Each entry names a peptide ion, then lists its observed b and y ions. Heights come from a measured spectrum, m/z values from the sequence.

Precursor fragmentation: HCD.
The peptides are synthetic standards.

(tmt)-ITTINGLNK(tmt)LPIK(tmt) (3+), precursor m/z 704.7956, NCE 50
343.254  78 "b1"
376.276  100 "y1"
444.302  53 "b2"
489.360  21 "y2"
545.350  51 "b3"
586.413  77 "y3"
658.434  17 "b4"
699.497  9 "y4"
772.477  22 "b5"
829.498  27 "b6"
942.582  9 "b7"
1056.625  11 "b8"

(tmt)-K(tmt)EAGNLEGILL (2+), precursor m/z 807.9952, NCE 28
245.186  7 "y2"
479.790  2 "b5++"
536.332  5 "b6++"
600.853  21 "b7++"
629.364  45 "b8++"
685.906  100 "b9++"
716.471  1 "b2"
742.448  66 "b10++"
958.572  1 "b5"
1071.656  1 "b6"
1200.699  2 "b7"
1257.720  2 "b8"
1370.804  2 "b9"

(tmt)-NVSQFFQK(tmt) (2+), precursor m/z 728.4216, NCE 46
344.213  100 "b1"
376.276  33 "y1"
443.282  32 "b2"
504.334  11 "y2"
530.314  31 "b3"
651.403  8 "y3"
658.372  24 "b4"
798.471  4 "y4"
805.441  7 "b5"
952.509  1 "b6"
1013.562  1 "y6"

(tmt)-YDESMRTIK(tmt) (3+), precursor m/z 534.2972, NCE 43
373.758  3 "y4++"
376.276  100 "y1"
393.234  15 "b1"
439.278  4 "y5++"
482.794  24 "y6++"
489.360  44 "y2"
506.242  13 "b6++"
508.260  75 "b2"
547.315  34 "y7++"
556.766  4 "b7++"
590.407  49 "y3"
604.829  7 "y8++"
637.303  45 "b3"
724.335  45 "b4"
855.376  12 "b5"

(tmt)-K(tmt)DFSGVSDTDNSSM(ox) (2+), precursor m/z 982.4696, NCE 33
166.053  23 "y1"
253.085  29 "y2"
340.117  8 "y3"
454.160  3 "y4"
569.187  1 "y5"
587.428  12 "b1"
590.342  10 "b7++"
647.856  91 "b8++"
670.235  3 "y6"
698.380  13 "b9++"
702.455  33 "b2"
755.893  100 "b10++"
812.915  55 "b11++"
849.523  7 "b3"
856.431  36 "b12++"
899.947  21 "b13++"
936.555  9 "b4"
993.577  11 "b5"
1092.645  17 "b6"
1179.677  6 "b7"
1294.704  15 "b8"
1395.752  3 "b9"
1510.779  6 "b10"
1624.822  4 "b11"

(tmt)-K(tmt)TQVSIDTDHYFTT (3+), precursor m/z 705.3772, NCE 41
120.066  1 "y1"
221.113  2 "y2"
294.218  2 "b1++"
344.742  3 "b2++"
408.771  20 "b3++"
458.305  17 "b4++"
501.821  35 "b5++"
558.363  12 "b6++"
587.428  4 "b1"
615.877  49 "b7++"
666.400  8 "b8++"
723.914  100 "b9++"
792.443  2 "b10++"
816.534  3 "b3"
915.603  2 "b4"
1002.635  2 "b5"
1230.746  1 "b7"
1446.820  2 "b9"

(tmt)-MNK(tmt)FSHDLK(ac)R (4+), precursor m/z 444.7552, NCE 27
175.119  10 "y1"
345.224  10 "y2"
355.701  29 "y5++"
361.211  3 "b1"
399.217  4 "y6++"
401.895  15 "b6+++"
416.759  51 "b3++"
440.237  100 "b7+++"
458.309  33 "y3"
477.932  4 "b8+++"
490.294  32 "b4++"
533.810  96 "b5++"
534.634  3 "b9+++"
573.336  65 "y4"
602.339  5 "b6++"
659.853  2 "b7++"
710.394  14 "y5"
797.426  6 "y6"

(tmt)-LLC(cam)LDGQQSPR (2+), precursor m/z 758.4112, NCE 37
175.119  18 "y1"
272.172  15 "y2"
343.254  49 "b1"
359.204  10 "y3"
456.338  23 "b2"
487.262  4 "y4"
616.369  23 "b3"
672.342  100 "y6"
729.453  11 "b4"
787.369  9 "y7"
844.480  47 "b5"
900.453  10 "y8"
901.501  11 "b6"
1029.560  14 "b7"
1060.484  21 "y9"
1157.619  8 "b8"
1173.568  30 "y10"
1244.651  5 "b9"

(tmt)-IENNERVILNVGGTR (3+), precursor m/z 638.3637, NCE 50
175.119  100 "y1"
276.167  9 "y2"
333.188  9 "y3"
343.254  71 "b1"
390.210  29 "y4"
472.297  63 "b2"
489.278  18 "y5"
493.267  51 "b6++"
542.801  15 "b7++"
586.340  52 "b3"
599.343  18 "b8++"
603.321  28 "y6"
655.885  8 "b9++"
700.383  46 "b4"
712.907  11 "b10++"
716.405  43 "y7"
721.397  1 "y13++"
928.557  23 "y9"
985.526  3 "b6"
1197.679  3 "b8"
1310.763  2 "b9"